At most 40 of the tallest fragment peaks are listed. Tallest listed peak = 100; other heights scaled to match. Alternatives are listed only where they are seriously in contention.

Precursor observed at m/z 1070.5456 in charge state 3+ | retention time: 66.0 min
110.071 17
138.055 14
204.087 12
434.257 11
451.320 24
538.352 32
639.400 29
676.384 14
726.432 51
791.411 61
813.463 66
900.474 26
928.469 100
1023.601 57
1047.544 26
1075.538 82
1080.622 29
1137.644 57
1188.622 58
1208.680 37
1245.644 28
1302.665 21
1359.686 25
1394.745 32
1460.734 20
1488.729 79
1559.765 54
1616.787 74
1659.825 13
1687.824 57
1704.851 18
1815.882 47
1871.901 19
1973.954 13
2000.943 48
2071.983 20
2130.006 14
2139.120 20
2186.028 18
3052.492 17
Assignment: [TMTpro]-ELEN[Deamidated]HFLGGGEAGAQGEAGGPLSSTSK[TMTpro]
How sure: 0.99
Modifications: a TMTpro tag on the N-terminus, deamidation on N4 and a TMTpro tag on K27 | Chemical formula: C125[13C]14H219N33[15N]4O49 | Theoretical neutral mass: 3208.6133 Da | Error: +0.5 ppm | Bond coverage: 23 of 26 | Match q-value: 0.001 | Order not fixed by the main ion series: L2-E3, G16-E17, P21-L22
Matched peaks: 110.07 = immonium H, 434.26 = b1, 451.32 = y1, 538.35 = y2, 639.40 = y3, 676.38 = b3, 726.43 = y4, 791.41 = b4, 813.46 = y5, 900.47 = a5, 928.47 = b5, 1023.60 = y7, 1047.54 = a6, 1075.54 = b6, 1080.62 = y8, 1137.64 = y9, 1188.62 = b7, 1208.68 = y10, 1245.64 = b8, 1302.67 = b9, 1359.69 = b10, 1394.75 = y12, 1460.73 = a11, 1488.73 = b11, 1559.77 = b12, 1616.79 = b13, 1659.83 = a14, 1687.82 = b14, 1815.88 = b15, 2130.01 = b19

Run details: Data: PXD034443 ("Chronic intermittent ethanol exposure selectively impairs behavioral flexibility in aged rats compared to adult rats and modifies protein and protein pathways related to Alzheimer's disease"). Organism: Rattus norvegicus. The sample: material: hippocampus; time: young adult (8 weeks old at start); tmt mix: ethanol gavage and water gavage rats; fraction: 15. The enzyme used for digestion was trypsin. These spectra were measured on Q Exactive HF.